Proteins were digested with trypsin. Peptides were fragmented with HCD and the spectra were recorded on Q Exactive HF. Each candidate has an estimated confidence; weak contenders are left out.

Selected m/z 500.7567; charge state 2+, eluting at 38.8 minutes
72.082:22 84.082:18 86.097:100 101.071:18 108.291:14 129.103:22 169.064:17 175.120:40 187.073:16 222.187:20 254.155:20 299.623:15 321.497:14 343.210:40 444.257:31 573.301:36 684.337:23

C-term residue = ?
Arginine, symbol R.

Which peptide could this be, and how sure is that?
  EGLQETPAR (0.99)

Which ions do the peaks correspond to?
86.097: imm L/I, 101.071: imm Q, 169.064: b2-H2O, 175.120: y1, 187.073: b2, 343.210: y3, 444.257: y4, 573.301: y5, 684.337: y6-NH3

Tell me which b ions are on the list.
b2.

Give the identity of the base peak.
m/z 86.097 is assigned as imm L/I, that is, the immonium ion of leucine or isoleucine.

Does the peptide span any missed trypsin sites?
No missed sites.